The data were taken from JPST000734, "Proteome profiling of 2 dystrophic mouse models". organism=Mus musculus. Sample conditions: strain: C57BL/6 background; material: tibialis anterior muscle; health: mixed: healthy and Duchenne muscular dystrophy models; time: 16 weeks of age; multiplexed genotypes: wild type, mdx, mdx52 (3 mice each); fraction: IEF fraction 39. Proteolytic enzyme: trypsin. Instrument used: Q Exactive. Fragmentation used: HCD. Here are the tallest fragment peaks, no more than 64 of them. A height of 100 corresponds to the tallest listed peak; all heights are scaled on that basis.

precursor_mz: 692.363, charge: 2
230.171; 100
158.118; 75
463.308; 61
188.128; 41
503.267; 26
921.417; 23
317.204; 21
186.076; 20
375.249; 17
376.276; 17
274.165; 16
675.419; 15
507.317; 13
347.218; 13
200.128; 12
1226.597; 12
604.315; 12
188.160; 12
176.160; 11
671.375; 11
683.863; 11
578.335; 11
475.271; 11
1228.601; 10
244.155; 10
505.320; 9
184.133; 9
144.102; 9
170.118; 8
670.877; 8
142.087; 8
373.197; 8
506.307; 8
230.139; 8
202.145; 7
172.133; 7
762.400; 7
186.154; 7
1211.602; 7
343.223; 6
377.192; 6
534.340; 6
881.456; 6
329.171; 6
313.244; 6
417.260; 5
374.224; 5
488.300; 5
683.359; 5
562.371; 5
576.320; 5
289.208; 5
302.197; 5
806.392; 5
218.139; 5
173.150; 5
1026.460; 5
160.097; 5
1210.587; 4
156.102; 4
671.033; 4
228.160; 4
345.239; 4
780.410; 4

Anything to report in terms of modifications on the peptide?
Yes. Modification entry: a TMT 6/10/11-plex tag on the N-terminus, oxidation on W5 and a TMT 6/10/11-plex tag on K8.

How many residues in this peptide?
8 residues long.

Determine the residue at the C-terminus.
It is lysine (K).

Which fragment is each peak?
376.28 is y1 +K[TMT6plex], 463.31 is y2 +S, 578.34 is y3 +D, 780.41 is y4 +W[Oxidation], 881.46 is y5 +T, 317.20 is b1 +[TMT6plex]-S, 374.22 is b2 +G, 503.27 is b3 +E, 604.32 is b4 +T, 806.39 is b5 +W[Oxidation], 921.42 is b6 +D, 762.40 is y4-H2O, 289.21 is a1, 475.27 is a3, 576.32 is a4, 683.36 is precursor-H2O^2+, 230.17 is tag ion

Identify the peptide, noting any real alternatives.
[TMT6plex]-SGETW[Oxidation]DSK[TMT6plex]
Confidence in the match: 90%

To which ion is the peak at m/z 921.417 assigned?
The peak at m/z 921.417 comes from b6, that is, the first 6 residues (SGETWD), charge 1+.

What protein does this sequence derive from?
Dipeptidyl peptidase 3 (Dpp3, Q99KK7), residues 491 to 498.